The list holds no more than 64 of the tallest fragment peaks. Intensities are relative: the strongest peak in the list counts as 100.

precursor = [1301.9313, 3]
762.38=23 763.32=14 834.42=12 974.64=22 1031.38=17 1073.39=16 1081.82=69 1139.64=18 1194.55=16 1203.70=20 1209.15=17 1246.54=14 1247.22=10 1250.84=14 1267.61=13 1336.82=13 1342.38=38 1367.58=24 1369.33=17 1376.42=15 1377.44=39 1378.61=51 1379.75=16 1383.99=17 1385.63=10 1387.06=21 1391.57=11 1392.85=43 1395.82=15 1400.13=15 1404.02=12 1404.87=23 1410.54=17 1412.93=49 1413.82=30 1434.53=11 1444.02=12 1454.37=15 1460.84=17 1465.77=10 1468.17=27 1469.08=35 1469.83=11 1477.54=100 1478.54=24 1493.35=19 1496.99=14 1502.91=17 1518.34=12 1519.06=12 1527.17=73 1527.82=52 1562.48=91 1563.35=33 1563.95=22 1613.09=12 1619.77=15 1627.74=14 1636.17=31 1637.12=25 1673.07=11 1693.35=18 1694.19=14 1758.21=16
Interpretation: EMEENFAVEAANYQDTIGRLQDEIQN(+0.98)MKEEMAR
Estimated probability: 40%
Other contenders: EMEENFAVEAANYQDTIGRLQDEIQ(+0.98)NMKEEMAR 20%; EMEENFAVEAANYQDTIGRLQ(+0.98)DEIQNMKEEMAR 20%
The peaks do not settle the modification site.
Measured neutral mass: 3902.772 Da
Assigned peaks (best match):
1031.38  y17^2+
1081.82  y18^2+
1139.64  y19^2+
1203.70  y20^2+
1342.38  y22^2+
1377.44  y23^2+
1383.99  b24^2+
1412.93  y24^2+
1477.54  y25^2+
1527.17  y26^2+
1562.48  b27-H2O^2+ or y27^2+
1636.17  y28^2+
1693.35  y29^2+
1758.21  y30^2+

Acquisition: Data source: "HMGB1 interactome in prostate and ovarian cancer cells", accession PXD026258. The specimen is from Homo sapiens. Recorded for this sample: material: cancer cells. Peptides were generated by digestion with trypsin. MS2 spectra: CID, acquired on LTQ Orbitrap Velos. MS2 resolution: low (0.5 m/z tolerance).